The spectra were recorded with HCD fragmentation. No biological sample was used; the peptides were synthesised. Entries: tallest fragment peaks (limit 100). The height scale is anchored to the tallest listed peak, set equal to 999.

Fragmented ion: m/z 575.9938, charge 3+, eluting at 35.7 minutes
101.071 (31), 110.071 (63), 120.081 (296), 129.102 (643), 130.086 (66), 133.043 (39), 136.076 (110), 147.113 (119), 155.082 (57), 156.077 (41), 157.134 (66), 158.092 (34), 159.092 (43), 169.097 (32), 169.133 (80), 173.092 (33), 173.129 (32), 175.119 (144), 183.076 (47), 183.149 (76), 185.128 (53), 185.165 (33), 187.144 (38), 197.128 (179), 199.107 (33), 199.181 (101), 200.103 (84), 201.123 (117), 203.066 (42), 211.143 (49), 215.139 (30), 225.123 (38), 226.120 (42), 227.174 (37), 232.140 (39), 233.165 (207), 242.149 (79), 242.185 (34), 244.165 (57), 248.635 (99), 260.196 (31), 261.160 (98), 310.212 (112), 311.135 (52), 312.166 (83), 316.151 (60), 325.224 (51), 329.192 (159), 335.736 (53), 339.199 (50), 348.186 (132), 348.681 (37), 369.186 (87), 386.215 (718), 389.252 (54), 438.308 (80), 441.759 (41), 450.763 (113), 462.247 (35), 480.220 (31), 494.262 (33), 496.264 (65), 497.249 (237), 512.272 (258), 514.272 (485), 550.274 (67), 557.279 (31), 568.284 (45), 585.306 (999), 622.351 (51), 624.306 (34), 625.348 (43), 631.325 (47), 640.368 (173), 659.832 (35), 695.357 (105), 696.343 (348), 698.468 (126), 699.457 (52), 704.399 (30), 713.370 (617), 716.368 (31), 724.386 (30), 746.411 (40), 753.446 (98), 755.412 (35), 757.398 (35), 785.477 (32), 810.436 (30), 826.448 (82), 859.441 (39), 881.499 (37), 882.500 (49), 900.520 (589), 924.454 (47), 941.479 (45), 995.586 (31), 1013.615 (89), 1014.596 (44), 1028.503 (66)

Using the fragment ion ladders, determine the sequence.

In neutral form, the 3+ precursor at m/z 575.9938 has a mass of 1724.960 Da.

The y series goes from the C-terminus, and its starting value is water plus a proton (19.018):
y1 175.119: +156.101 = R
y2 232.140: +57.021 = G
y3 329.192: +97.052 = P
y4 386.215: +57.023 = G
y5 514.272: +128.057 = Q
y6 585.306: +71.034 = A
y7 713.370: +128.064 = Q
y8 826.448: +113.078 = L/I
y9 941.479: +115.031 = D
y10 1028.503: +87.024 = S
Last y ion to MH+: 697.46 = a gap that this step does not resolve

b ladder as read from the N-terminus, with a proton (1.007) as the base:
b2 261.160: +260.153 = a gap that could be F + L/I
b3 389.252: +128.092 = K
b 698.468: +309.216 = a gap that this step does not resolve
b 900.520: +202.052 = a gap that could be D + S
b 1013.615: +113.095 = L/I

So far the sequence reads [260.153]K[309.216]SDLQAQGPGR, with masses in place of the unread parts. L stands for leucine or isoleucine, which have the same mass.

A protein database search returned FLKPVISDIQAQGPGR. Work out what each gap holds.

FL weighs 260.152, for the gap of 260.153.
PVI weighs 309.205, for the gap of 309.216.
Calculated mass 1724.957 Da; observed 1724.960 Da.

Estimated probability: 99%
Marked peaks:
m/z 175.119: y1
m/z 232.140: y2
m/z 329.192: y3
m/z 386.215: y4
m/z 514.272: y5
m/z 585.306: y6
m/z 713.370: y7
m/z 826.448: y8
m/z 941.479: y9
m/z 1028.503: y10
m/z 261.160: b2
m/z 389.252: b3
m/z 698.468: b6
m/z 785.477: b7
m/z 900.520: b8
m/z 450.763: b8++
m/z 1013.615: b9
m/z 158.092: y1-NH3
m/z 312.166: y3-NH3
m/z 369.186: y4-NH3
m/z 497.249: y5-NH3
m/z 568.284: y6-NH3
m/z 696.343: y7-NH3
m/z 348.681: y7-NH3++
m/z 924.454: y9-NH3
m/z 882.500: b8-H2O
m/z 441.759: b8-H2O++
m/z 995.586: b9-H2O
m/z 233.165: a2
m/z 155.082: internal GP
m/z 169.133: internal PV-CO
m/z 173.129: internal IS-CO
m/z 197.128: internal PV
m/z 200.103: internal QA
m/z 201.123: internal IS
m/z 203.066: internal SD
m/z 242.149: internal IQ
m/z 242.185: internal LK
m/z 310.212: internal PVI
m/z 316.151: internal ISD
m/z 325.224: internal KPV
m/z 438.308: internal LKPV
m/z 512.272: internal PVISD
m/z 101.071: Q immonium
m/z 120.081: F immonium